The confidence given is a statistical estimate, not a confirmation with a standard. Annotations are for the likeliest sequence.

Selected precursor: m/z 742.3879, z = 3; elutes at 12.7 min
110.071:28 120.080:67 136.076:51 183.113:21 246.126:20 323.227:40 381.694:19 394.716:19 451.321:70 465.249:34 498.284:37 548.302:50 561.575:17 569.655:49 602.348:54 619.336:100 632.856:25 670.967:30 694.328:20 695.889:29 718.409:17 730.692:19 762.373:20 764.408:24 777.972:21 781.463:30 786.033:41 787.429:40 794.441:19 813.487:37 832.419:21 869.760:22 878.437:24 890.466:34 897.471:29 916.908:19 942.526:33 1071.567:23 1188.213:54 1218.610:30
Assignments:
y7 813.487
y8 942.526
y9 1071.567
b3 548.302
b4 619.336
b5 718.409
b6 878.437
Y immonium 136.076
First choice: [+304.2071]-GGEAVC[+57.0215]LYEEPVSELLR
Confidence in the match: 90%
Lower-ranked matches: none in contention
Modifications: a TMTpro tag on the N-terminus and carbamidomethylation on C6
Elemental formula: C91[13C]7H158N22[15N]2O32S
Precursor mass error: +2.2 ppm
Backbone bonds with an ion: 7 of 16
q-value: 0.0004

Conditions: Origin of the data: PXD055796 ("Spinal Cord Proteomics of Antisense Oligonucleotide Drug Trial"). Source organism: Homo sapiens. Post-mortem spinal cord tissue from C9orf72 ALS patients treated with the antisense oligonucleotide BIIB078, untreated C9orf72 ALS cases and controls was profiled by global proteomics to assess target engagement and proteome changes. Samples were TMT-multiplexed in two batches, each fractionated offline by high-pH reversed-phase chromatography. Experimental condition: run type: fraction series; material: spinal cord tissue; extract: high-pH reversed-phase peptide fraction; fraction: 57. The proteins had been digested by trypsin. Instrument: Orbitrap Astral; fragmentation: HCD.